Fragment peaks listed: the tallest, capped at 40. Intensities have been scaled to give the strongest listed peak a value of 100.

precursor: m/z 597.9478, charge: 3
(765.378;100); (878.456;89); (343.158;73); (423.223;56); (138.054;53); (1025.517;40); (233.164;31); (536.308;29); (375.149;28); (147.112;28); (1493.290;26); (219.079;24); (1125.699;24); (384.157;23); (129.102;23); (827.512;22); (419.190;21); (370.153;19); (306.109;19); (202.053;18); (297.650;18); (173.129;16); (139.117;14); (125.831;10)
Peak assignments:
y1 147.11
y3 423.22
y4 536.31
y6 765.38
y7 878.46
y8 1025.52
b2 219.08
b3 306.11
b4 419.19
y1-18 129.10
internal-IND 343.16
Best candidate: AM[Oxidation]SIM[Oxidation]NSFINDIFEK (0.99)
Elemental formula: C78H122N18O26S2
Theoretical neutral mass: 1790.8219 Da
Precursor error: -0.2 ppm
Bonds covered: 9 of 14
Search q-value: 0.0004
Residues whose order the peaks leave open: A1-M2, M5-S7, N10-D11, F13-E14

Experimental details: Experimental condition: organism: bacterioplankton community (unclassified bacteria); material: seawater, 0.2-3 µm filter fraction (free-living bacteria); setting: coastal North Sea, 1 m depth, spring phytoplankton bloom; time: sampling day 7; time of day: 9 pm (late); fraction: gel slice 19. Protein digestion was performed with trypsin. The mass spectrometer used was Q Exactive, with HCD as the fragmentation method.